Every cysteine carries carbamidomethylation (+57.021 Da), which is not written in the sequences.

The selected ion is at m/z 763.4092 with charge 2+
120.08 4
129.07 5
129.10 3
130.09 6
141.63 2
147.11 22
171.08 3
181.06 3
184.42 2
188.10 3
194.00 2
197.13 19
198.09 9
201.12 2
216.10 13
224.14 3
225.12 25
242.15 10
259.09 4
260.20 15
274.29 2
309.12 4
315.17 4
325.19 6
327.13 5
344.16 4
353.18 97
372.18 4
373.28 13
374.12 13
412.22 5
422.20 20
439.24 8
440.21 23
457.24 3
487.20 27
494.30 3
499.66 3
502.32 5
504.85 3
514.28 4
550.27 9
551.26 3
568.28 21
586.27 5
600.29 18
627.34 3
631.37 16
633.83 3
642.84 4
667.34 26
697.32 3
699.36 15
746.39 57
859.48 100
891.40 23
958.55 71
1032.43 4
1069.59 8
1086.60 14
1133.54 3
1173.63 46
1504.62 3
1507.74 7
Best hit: (pyro)-QLQSQVLDEELIK, 99%
Modifications: cyclisation to pyroglutamate on the N-terminus
Calculated monoisotopic mass: 1524.8035 Da
Error: +0.2 ppm
Bond coverage: 11 of 12
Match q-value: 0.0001
Precursor neutral mass: 1524.804 Da
Residues the ladder does not order: Q1-L2
Fragment annotation: 129.10 (y(1)-H2O); 130.09 (y(1)-NH3); 147.11 (y(1)); 188.10 (int QS-CO); 197.13 (a(2)); 198.09 (int QS-H2O); 216.10 (int QS); 225.12 (b(2)); 242.15 (int LQ); 259.09 (int EE); 260.20 (y(2)); 325.19 (a(3)); 344.16 (int QSQ); 353.18 (b(3)); 372.18 (int EEL); 373.28 (y(3)); 374.12 (int DEE); 412.22 (a(4)); 422.20 (b(4)-H2O); 440.21 (b(4)); 457.24 (int LQSQ); 487.20 (int LDEE); 502.32 (y(4)); 550.27 (b(5)-H2O); 568.28 (b(5)); 631.37 (y(5)); 642.84 (y(11)-NH3++); 667.34 (b(6)); 746.39 (y(6)); 859.48 (y(7)); 958.55 (y(8)); 1069.59 (y(9)-NH3); 1086.60 (y(9)); 1173.63 (y(10))

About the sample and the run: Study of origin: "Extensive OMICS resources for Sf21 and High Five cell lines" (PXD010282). The study covers Spodoptera frugiperda and Trichoplusia ni. Proteins were digested with trypsin. The peak lists were processed by MaxQuant, which moves fragments of known charge to their 1+ m/z.